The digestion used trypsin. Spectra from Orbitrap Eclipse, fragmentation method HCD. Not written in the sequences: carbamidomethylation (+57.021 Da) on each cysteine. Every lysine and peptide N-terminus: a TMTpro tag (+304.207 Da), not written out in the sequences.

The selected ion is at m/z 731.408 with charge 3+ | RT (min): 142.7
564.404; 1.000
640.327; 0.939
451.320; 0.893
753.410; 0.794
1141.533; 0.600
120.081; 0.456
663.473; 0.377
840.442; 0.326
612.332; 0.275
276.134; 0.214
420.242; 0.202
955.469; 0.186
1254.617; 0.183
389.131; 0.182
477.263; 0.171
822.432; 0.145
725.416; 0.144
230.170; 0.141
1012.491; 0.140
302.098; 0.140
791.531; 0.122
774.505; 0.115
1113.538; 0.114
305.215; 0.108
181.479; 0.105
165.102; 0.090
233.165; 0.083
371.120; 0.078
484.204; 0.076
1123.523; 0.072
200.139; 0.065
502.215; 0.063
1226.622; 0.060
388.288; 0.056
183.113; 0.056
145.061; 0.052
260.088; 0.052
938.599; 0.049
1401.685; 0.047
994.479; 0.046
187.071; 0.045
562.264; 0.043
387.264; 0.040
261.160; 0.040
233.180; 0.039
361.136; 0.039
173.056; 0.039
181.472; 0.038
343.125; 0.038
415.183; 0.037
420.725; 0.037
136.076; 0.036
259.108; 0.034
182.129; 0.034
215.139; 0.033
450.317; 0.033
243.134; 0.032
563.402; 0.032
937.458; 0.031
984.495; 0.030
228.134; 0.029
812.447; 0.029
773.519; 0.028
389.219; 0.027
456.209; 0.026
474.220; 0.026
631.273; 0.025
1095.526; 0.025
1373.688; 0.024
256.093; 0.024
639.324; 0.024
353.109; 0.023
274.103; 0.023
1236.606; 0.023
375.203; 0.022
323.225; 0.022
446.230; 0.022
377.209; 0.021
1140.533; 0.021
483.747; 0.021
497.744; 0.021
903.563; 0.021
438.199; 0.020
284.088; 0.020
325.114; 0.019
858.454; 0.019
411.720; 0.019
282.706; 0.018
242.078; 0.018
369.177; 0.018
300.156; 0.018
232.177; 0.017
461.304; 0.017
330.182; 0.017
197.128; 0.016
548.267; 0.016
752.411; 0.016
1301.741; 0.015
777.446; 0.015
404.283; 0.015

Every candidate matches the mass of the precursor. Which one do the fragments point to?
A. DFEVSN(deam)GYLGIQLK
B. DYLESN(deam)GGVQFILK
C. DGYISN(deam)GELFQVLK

C, that is, DGYISN(deam)GELFQVLK. The b and y ion matches total 4 for A, 5 for B and 16 for C.

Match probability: 99%
Peak annotations: 564.404 is y2, 640.327 is b3, 451.320 is y1, 753.410 is b4, 1141.533 is b8, 120.081 is imm F, 663.473 is y3, 840.442 is b5, 612.332 is a3, 276.134 is internal-FQ, 420.242 is b1, 955.469 is b6, 1254.617 is b9, 389.131 is internal-SN(deam)GE, 477.263 is b2, 822.432 is b5-H2O, 725.416 is a4, 1012.491 is b7, 302.098 is internal-N(deam)GE, 791.531 is y4, 774.505 is y4-NH3, 1113.538 is a8, 305.215 is cleaved tag, 233.165 is internal-LF-CO, 1123.523 is b8-H2O, 200.139 is internal-QV-CO, 1226.622 is a9, 145.061 is internal-N(deam)G-CO, 260.088 is internal-SN(deam)G, 938.599 is y5, 1401.685 is b10, 994.479 is b7-H2O, 187.071 is internal-GE, 261.160 is internal-LF, 173.056 is internal-N(deam)G, 415.183 is internal-N(deam)GEL, 136.076 is imm Y, 215.139 is internal-EL-CO, 243.134 is internal-EL, 937.458 is b6-H2O, 984.495 is a7, 228.134 is internal-QV, 812.447 is a5, 773.519 is y4-H2O, 389.219 is internal-LFQ, 1373.688 is a10, 1236.606 is b9-H2O, 375.203 is internal-FQV, 284.088 is internal-N(deam)GE-H2O, 282.706 is y2^2+, 242.078 is internal-SN(deam)G-H2O, 300.156 is internal-GEL